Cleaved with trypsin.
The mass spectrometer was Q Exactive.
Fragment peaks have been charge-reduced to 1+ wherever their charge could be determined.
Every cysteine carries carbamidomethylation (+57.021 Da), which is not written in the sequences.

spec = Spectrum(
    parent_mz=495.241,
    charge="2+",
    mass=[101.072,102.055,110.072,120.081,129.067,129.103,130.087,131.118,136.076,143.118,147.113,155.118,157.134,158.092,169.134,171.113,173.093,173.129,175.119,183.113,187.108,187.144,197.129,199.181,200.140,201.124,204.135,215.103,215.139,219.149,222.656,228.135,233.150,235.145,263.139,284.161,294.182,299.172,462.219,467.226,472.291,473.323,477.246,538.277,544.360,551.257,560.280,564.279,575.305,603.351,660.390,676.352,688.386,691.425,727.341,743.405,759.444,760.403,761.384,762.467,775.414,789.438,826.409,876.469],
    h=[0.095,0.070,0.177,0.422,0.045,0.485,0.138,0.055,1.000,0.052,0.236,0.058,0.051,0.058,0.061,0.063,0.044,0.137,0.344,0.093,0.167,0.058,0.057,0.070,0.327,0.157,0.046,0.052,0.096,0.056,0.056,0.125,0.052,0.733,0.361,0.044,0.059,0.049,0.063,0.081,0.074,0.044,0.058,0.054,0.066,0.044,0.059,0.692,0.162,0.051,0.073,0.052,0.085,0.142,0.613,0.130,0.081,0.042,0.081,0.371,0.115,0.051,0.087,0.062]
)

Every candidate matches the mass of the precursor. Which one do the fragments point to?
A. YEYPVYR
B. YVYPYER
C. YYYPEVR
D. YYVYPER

Answer B: YVYPYER. Tally of matched b and y ions: 2 for A, 6 for B, 2 for C and 3 for D.

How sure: secure, 99%
Marked peaks: 175.119 (y1); 467.226 (y3); 564.279 (y4); 727.341 (y5); 826.409 (y6); 263.139 (b2); 158.092 (y1-17); 235.145 (a2); 102.055 (Imm-E); 136.076 (Imm-Y)